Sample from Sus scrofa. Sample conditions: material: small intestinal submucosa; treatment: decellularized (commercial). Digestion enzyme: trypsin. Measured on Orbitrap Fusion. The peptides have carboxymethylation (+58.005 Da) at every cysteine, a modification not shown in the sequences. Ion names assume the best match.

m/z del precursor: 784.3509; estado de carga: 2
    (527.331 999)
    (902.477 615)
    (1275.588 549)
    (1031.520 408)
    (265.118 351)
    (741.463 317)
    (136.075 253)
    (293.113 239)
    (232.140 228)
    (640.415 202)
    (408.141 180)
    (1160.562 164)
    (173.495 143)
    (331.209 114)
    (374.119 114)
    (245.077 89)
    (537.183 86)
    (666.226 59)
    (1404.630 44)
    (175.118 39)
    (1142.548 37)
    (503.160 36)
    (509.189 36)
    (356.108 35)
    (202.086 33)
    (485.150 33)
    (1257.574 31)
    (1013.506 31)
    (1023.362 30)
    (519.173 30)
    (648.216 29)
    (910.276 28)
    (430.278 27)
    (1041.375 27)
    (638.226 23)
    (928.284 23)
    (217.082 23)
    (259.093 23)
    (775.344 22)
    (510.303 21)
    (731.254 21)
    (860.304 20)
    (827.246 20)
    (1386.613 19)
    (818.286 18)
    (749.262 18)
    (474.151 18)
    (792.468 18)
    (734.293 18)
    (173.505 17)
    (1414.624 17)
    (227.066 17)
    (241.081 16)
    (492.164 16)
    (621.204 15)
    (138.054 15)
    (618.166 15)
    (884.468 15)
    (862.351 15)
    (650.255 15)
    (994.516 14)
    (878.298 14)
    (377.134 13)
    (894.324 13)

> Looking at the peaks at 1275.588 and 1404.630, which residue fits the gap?
A residue mass of 129.043, that of glutamate (E), matches the observed gap of 129.042.

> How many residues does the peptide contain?
It has 13 residues.

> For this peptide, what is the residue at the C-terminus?
It is arginine (R).

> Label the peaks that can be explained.
imm(Y) 136.08, y1 175.12, int ED-28 217.08, int ED-18 227.07, y2 232.14, int EE-18 241.08, int ED 245.08, int EE 259.09, a2 265.12, b2 293.11, y3 331.21, int EDE-18 356.11, int EDE 374.12, b3 408.14, y4 430.28, int EDEE 503.16, a4 509.19, y5-17 510.30, b4-18 519.17, y5 527.33, b4 537.18, y6 640.42, b5-18 648.22, b5 666.23, y7 741.46, p-18^2 775.34, b6 827.25, y8-18 884.47, y8 902.48, b7-18 910.28, b7 928.28, y9-18 1013.51, b8-18 1023.36, y9 1031.52, b8 1041.38, y10-18 1142.55, y10 1160.56, y11-18 1257.57, y11 1275.59, y12-18 1386.61, y12 1404.63

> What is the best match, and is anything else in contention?
YEDEECTLPVVGR, firm, 99%